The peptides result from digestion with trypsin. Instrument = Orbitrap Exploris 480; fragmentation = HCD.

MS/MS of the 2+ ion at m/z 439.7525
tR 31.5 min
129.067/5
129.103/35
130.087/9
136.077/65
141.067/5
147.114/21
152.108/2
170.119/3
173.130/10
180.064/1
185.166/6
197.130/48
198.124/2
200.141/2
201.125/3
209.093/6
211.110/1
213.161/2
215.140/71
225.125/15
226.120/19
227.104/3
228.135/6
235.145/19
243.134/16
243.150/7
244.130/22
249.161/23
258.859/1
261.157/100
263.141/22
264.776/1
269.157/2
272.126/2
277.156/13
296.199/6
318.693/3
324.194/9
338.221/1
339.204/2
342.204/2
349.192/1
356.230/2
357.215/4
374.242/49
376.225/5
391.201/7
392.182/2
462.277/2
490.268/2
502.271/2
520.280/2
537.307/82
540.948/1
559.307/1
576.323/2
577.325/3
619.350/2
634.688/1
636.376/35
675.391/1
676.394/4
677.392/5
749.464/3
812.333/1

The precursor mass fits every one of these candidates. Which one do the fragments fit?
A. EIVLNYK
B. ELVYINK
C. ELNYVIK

B, sequence ELVYINK. For the b and y ions, the match counts are 8 for A, 10 for B and 5 for C.

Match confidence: 99%
Peak labels: y1 = 147.114, y2 = 261.157, y3 = 374.242, y4 = 537.307, y4(2+) = 269.157, y5 = 636.376, y5(2+) = 318.693, y6 = 749.464, b2 = 243.134, b3 = 342.204, y1-H2O = 129.103, y1-NH3 = 130.087, y2-NH3 = 244.130, y3-H2O = 356.230, y3-NH3 = 357.215, y4-NH3 = 520.280, y5-NH3 = 619.350, b2-H2O = 225.125, b3-H2O = 324.194, a2 = 215.140, int(LV-CO) = 185.166, int(IN-CO) = 200.141, int(LV) = 213.161, int(IN) = 228.135, int(VY-CO) = 235.145, int(YI-CO) = 249.161, int(VY) = 263.141, int(YI) = 277.156, int(LVY) = 376.225, int(YIN) = 391.201, int(VYIN) = 490.268, Y immonium = 136.077